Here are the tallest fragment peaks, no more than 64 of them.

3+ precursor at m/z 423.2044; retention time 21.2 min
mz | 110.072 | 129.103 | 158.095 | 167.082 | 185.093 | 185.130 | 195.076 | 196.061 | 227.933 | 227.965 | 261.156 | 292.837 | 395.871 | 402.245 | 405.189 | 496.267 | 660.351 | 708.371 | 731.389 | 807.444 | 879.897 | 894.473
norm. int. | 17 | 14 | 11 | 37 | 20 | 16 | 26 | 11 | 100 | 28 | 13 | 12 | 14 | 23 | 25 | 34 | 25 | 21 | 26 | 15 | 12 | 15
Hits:
1. EM(ox)PSVFGKDNK, 0.99
Formula: C54H86N14O19S
Cleavages seen: 5 of 10
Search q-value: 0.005
Species: Heterocephalus glaber
Observed mass: 1266.591 Da
Assignments:
261.156	y2
708.371	y6
807.444	y7
894.473	y8
496.267	y9(2+)
129.103	y1-H2O

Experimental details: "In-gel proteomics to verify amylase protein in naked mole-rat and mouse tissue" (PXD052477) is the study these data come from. Species listed for the study: Mus musculus and Heterocephalus glaber. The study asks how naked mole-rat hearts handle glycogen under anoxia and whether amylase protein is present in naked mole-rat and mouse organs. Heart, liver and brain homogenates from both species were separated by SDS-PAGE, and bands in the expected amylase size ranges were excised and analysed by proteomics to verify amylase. Recorded for this sample: extract: in-gel tryptic digest. The proteins were cleaved with trypsin. Run on Orbitrap Exploris 480, fragmented with HCD.